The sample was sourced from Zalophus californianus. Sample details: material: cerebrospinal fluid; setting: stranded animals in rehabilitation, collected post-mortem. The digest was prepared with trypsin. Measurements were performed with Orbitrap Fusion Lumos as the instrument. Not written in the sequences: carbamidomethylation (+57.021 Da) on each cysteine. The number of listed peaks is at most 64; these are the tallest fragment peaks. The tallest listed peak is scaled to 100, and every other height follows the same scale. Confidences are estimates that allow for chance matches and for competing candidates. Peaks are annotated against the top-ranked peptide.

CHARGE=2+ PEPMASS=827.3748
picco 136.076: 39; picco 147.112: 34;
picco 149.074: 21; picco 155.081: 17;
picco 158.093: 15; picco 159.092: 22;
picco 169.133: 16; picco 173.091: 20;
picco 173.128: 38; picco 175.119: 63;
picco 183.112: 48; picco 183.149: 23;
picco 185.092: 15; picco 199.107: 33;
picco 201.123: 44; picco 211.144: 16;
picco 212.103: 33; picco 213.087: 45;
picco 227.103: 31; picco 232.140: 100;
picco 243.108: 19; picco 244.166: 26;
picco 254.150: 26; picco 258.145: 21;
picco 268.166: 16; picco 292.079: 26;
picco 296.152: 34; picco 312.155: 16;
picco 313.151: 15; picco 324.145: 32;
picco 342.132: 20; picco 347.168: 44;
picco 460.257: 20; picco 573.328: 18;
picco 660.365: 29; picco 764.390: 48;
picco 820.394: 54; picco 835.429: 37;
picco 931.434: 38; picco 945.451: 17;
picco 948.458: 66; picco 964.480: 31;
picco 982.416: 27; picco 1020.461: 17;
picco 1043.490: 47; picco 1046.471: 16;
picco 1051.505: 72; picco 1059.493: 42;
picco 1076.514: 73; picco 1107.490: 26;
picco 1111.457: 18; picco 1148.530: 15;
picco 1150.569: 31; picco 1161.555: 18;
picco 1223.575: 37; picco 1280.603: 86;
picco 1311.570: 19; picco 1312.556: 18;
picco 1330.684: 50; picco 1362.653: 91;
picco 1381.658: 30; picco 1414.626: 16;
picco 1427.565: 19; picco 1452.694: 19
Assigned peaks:
ion	m/z
y1	175.119
y6	764.390
y7	835.429
y8	964.480
y9	1051.505
y10	1150.569
y12	1362.653
b2	292.079
y1-NH3	158.093
int. PDV	312.155
imm(Y)	136.076
Candidate sequences:
1. MCPDVSEAPELYSR: 0.90
Modifications: only the fixed ones; Calculated mass: 1652.7174 Da; Bonds covered: 7 of 13; Protein: Mas-related G-protein coupled receptor member F (MRGPRF, A0A6J2BUZ0); Stretches of unproven order: M1-C2, P3-D4, P9-S13